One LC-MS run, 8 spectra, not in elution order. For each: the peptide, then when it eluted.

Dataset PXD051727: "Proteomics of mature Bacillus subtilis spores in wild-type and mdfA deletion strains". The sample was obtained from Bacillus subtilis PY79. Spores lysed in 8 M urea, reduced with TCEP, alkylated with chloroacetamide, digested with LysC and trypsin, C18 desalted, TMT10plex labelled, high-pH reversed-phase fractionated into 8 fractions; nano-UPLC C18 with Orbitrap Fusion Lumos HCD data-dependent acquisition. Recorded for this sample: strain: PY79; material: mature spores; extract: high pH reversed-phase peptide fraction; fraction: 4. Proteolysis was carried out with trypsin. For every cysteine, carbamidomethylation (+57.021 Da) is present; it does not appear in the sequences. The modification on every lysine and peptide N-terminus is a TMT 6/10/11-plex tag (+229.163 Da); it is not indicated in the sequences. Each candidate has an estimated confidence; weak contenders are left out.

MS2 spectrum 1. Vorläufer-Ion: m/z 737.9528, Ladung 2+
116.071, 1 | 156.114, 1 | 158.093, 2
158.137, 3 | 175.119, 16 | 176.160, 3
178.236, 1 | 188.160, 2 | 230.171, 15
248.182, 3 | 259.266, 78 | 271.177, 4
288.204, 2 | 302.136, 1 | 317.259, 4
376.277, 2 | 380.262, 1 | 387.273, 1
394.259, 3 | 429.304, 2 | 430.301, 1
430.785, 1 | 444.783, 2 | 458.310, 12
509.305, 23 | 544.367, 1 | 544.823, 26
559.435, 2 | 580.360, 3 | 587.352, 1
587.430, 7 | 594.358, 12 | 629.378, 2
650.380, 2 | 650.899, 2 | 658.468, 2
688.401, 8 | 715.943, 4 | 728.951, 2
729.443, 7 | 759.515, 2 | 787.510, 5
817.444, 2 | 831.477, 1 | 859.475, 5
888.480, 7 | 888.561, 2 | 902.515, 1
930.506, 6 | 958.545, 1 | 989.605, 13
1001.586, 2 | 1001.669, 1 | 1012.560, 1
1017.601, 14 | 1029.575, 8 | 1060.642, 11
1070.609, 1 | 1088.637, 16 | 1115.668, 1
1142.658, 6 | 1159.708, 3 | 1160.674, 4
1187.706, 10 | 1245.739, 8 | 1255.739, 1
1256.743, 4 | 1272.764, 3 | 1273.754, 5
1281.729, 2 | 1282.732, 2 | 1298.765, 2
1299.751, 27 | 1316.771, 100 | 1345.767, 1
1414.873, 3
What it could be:
1. KAETEAVLR, 0.99
Labelled peaks:
158.093  y1-17
175.119  y1
230.171  intact tag
271.177  y2-17
288.204  y2
302.136  int. AET
387.273  y3
444.783  b4(2+)
458.310  y4
509.305  b5(2+)
544.823  b6(2+)
559.435  a1
587.352  y5
587.430  b1
594.358  b7(2+)
650.899  b8(2+)
658.468  b2
688.401  y6
728.951  precursor-18(2+)
729.443  precursor-17(2+)
759.515  a3
787.510  b3
817.444  y7
888.480  y8
888.561  b4
989.605  a5
1017.601  b5
1060.642  a6
1088.637  b6
1159.708  a7
1187.706  b7
RT: 32.1 min

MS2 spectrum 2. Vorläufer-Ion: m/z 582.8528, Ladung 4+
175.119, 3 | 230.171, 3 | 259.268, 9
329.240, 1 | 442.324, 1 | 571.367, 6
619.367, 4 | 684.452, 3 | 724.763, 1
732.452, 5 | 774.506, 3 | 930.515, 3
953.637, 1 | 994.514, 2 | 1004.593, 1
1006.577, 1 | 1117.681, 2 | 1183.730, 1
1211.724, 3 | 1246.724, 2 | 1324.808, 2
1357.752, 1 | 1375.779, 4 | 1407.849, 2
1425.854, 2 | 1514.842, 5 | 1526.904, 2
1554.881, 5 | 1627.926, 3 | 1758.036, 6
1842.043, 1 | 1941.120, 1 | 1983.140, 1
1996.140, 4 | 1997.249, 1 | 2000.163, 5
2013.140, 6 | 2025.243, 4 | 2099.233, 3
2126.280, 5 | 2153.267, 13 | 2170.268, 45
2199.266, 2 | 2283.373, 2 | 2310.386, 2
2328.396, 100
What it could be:
1. VLEIIREELTEIKER, 0.99
Labelled peaks:
175.119  y1
230.171  intact tag
329.240  b1
442.324  b2
571.367  b3
684.452  b4
774.506  y4
953.637  b6
1004.593  y6
1117.681  y7
1183.730  a8
1211.724  b8
1246.724  y8
1324.808  b9
1357.752  y9-18
1375.779  y9
1407.849  b10-18
1425.854  b10
1514.842  y10-17
1627.926  y11-17
1758.036  y12
1983.140  y14-17
1997.249  a13
2000.163  y14
2025.243  b13
2328.396  precursor
RT: 108.2 min

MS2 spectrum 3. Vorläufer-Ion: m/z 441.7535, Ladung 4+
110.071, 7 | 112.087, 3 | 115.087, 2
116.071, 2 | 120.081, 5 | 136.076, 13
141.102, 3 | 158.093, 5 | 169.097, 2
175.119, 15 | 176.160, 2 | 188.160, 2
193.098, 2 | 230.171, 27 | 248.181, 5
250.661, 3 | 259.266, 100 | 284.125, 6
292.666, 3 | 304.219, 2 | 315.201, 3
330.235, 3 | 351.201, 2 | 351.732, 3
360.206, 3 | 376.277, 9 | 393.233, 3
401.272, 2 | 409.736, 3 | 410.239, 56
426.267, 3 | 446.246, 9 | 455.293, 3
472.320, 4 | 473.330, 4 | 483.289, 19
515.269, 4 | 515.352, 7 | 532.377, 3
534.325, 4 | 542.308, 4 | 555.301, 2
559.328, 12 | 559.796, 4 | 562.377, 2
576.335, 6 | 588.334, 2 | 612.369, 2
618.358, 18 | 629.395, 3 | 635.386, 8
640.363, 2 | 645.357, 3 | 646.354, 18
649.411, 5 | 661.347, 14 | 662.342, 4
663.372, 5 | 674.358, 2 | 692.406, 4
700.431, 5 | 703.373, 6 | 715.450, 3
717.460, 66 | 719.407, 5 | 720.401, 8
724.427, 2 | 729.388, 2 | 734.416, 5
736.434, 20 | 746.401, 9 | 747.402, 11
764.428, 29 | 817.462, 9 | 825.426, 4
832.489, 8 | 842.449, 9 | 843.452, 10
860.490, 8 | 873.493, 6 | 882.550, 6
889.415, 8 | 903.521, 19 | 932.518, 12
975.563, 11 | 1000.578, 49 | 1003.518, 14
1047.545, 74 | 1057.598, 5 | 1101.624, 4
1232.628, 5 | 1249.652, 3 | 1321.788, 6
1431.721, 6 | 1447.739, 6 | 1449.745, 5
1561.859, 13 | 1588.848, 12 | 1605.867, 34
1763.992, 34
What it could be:
1. GRGYTPADANKR, 0.99
Labelled peaks:
112.087  imm. R-17
136.076  imm. Y
141.102  int. PA-28
158.093  y1-17
169.097  int. PA
175.119  y1
230.171  intact tag
250.661  b3(2+)
284.125  int. PAD
315.201  y3-17(2+)
426.267  b2-17
472.320  a3
483.289  b3-17
515.269  b8-18(2+)
515.352  y2-17
532.377  y2
542.308  y8-18(2+)
559.796  b9(2+)
629.395  y3-17
635.386  a4
646.354  b4-17
663.372  b4
700.431  y4-17
717.460  y4
736.434  a5
747.402  b5-17
764.428  b5
832.489  y5
903.521  y6
932.518  b7
1000.578  y7
1047.545  b8
1101.624  y8
1232.628  b10
1763.992  precursor
RT: 16.4 min

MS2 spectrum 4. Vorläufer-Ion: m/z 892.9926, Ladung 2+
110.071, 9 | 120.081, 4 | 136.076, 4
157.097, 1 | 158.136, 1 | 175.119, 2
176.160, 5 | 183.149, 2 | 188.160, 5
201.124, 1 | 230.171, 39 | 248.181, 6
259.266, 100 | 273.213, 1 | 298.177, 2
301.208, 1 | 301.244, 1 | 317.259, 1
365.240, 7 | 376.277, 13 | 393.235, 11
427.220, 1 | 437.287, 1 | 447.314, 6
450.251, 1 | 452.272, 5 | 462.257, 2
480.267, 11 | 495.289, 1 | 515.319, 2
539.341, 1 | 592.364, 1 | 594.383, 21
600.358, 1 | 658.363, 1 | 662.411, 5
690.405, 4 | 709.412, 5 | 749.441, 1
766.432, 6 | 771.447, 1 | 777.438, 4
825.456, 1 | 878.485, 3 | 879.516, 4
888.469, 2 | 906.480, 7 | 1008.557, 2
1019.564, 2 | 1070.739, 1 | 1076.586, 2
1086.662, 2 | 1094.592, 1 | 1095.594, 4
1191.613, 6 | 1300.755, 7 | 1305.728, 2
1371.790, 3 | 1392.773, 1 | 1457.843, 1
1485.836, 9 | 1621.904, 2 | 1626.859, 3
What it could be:
1. YSPISELGDFAK, 0.99
Labelled peaks:
120.081  imm. F
136.076  imm. Y
230.171  intact tag
298.177  int. SPI
365.240  a1
376.277  y1
393.235  b1
427.220  int. PISE
447.314  y2
452.272  a2
462.257  b2-18
480.267  b2
594.383  y3
662.411  a4
690.405  b4
709.412  y4
749.441  a5
766.432  y5
777.438  b5
878.485  a6
879.516  y6
888.469  b6-18
906.480  b6
1008.557  y7
1019.564  b7
1076.586  b8
1095.594  y8
1191.613  b9
1305.728  y10
1392.773  y11
RT: 74.9 min

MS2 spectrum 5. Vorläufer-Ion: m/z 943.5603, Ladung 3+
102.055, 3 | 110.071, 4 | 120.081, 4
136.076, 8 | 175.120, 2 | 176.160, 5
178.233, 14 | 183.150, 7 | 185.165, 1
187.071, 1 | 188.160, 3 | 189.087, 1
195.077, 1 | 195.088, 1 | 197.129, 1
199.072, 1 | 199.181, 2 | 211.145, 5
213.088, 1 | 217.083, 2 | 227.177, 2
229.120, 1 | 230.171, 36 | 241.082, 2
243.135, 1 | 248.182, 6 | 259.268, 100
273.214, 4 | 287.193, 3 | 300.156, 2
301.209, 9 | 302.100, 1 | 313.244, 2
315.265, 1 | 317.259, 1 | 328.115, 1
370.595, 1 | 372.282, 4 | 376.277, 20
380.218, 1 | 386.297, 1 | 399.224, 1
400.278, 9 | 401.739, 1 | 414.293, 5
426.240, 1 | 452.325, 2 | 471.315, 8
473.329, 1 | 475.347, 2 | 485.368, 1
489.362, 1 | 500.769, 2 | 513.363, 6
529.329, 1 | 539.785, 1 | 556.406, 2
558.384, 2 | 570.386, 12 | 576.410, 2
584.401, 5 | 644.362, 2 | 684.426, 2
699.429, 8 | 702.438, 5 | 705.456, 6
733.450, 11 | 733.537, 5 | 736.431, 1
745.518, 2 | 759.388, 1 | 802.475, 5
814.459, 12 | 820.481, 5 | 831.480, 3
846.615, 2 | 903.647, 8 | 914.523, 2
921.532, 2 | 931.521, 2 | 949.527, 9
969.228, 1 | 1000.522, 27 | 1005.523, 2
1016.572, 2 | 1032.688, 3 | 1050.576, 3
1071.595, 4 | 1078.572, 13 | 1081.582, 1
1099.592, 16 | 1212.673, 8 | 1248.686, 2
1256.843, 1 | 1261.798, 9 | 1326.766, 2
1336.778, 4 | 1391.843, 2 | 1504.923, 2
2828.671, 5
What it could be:
1. ALGIDDEGVLLLETQEGIKK, 0.99
Labelled peaks:
102.055  imm. E
230.171  intact tag
273.214  a1
300.156  int. EGI
301.209  b1
302.100  int. DEG
376.277  y1
386.297  a2
399.224  int. LGID
414.293  b2
452.325  y4(2+)
471.315  b3
556.406  a4
584.401  b4
699.429  b5
733.537  y2
814.459  b6
846.615  y3
903.647  y4
1000.522  b8
1032.688  y5
1071.595  a9
1081.582  b9-18
1099.592  b9
1212.673  b10
1261.798  y7
2828.671  precursor
RT: 87.8 min

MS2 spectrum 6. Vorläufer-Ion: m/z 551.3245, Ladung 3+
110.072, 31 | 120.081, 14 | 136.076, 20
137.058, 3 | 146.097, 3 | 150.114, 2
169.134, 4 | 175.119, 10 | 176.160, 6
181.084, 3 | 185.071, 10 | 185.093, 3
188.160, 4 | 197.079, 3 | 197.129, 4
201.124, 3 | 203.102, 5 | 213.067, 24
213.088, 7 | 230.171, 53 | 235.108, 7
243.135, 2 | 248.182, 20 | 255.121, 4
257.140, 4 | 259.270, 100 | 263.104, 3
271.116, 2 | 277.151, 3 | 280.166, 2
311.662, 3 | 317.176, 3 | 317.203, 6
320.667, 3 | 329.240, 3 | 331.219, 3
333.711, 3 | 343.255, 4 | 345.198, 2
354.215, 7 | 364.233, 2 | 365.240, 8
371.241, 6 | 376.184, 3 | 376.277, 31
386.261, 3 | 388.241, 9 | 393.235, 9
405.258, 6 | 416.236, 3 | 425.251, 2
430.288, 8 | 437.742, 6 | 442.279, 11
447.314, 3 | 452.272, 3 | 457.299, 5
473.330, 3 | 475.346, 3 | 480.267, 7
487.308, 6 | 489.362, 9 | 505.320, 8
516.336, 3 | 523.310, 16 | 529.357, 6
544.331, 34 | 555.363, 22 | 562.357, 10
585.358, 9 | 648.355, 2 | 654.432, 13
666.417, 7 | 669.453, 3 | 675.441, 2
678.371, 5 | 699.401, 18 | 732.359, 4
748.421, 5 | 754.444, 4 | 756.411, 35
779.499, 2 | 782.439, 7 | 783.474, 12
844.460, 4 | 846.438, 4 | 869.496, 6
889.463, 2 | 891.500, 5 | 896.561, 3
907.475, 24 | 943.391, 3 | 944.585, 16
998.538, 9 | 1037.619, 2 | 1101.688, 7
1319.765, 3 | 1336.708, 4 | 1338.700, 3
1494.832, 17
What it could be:
1. SLNPDLEVIAPVR, 0.99
Labelled peaks:
175.119  y1
230.171  intact tag
317.203  b1
354.215  y3-17
371.241  y3
425.251  y4-17
430.288  b2
442.279  y4
516.336  a3
544.331  b3
555.363  y5
654.432  y6
756.411  b5
783.474  y7
869.496  b6
896.561  y8
998.538  b7
RT: 70.5 min

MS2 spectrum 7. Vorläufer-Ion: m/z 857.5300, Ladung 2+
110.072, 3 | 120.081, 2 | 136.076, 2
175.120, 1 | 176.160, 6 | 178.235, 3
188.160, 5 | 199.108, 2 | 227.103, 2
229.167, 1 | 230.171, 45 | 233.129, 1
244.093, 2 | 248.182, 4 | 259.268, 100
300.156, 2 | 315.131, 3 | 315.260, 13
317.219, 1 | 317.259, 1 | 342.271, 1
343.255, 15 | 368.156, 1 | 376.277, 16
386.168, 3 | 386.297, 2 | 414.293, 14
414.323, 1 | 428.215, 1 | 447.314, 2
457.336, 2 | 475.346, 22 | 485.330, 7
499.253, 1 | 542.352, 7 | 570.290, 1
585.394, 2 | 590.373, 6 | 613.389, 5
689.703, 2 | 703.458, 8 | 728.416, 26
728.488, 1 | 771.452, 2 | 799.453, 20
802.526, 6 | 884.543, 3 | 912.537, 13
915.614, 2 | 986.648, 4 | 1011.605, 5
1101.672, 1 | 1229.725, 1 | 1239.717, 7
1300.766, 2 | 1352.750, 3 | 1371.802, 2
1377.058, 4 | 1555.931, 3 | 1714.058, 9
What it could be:
1. IAAGADAIVLDVK, 0.99
Labelled peaks:
230.171  intact tag
244.093  int. GAD
300.156  int. DAI
315.131  int. AGAD
315.260  a1
343.255  b1
376.277  y1
386.297  a2
414.293  b2
457.336  a3
475.346  y2
485.330  b3
542.352  b4
585.394  a5
590.373  y3
613.389  b5
703.458  y4
728.416  b6
799.453  b7
802.526  y5
884.543  a8
912.537  b8
915.614  y6
986.648  y7
1011.605  b9
1101.672  y8
1229.725  y10
1239.717  b11
1300.766  y11
1371.802  y12
1714.058  precursor
RT: 78.3 min

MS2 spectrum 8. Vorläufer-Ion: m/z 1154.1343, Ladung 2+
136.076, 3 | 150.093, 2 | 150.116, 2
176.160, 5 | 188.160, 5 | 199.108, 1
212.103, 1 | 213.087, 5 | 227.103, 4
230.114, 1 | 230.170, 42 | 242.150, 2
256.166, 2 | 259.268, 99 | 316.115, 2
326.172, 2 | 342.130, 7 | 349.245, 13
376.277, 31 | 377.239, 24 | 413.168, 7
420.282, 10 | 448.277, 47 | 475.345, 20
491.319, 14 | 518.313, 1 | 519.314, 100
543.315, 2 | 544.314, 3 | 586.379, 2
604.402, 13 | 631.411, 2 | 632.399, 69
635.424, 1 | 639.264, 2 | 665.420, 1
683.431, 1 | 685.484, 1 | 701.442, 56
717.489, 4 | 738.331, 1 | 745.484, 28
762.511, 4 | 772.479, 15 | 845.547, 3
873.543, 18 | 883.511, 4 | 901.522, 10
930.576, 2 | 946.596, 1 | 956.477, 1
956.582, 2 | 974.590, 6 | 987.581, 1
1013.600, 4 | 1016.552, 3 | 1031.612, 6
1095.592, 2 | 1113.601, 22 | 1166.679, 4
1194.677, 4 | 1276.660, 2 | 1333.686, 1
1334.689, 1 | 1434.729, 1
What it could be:
1. FAAIIQTGYPDEAPEVK, 0.99
Labelled peaks:
136.076  imm. Y
199.108  int. PE-28
212.103  int. QT-18
213.087  int. PD
227.103  int. PE
230.114  int. QT
230.170  intact tag
242.150  int. IQ
256.166  int. AAI
316.115  int. DEA
326.172  int. PEV
342.130  int. PDE
349.245  a1
376.277  y1
377.239  b1
413.168  int. PDEA
420.282  a2
448.277  b2
475.345  y2
491.319  a3
519.314  b3
586.379  y3-18
604.402  a4
632.399  b4
639.264  int. PDEAPE
683.431  y4-18
701.442  y4
717.489  a5
745.484  b5
772.479  y5
845.547  a6
873.543  b6
883.511  y6-18
901.522  y6
946.596  a7
956.582  b7-18
974.590  b7
1013.600  b8-18
1016.552  y7
1031.612  b8
1095.592  y8-18
1113.601  y8
1166.679  a9
1194.677  b9
1276.660  y9
1333.686  y10
1334.689  y10 M+1
1434.729  y11
RT: 79.2 min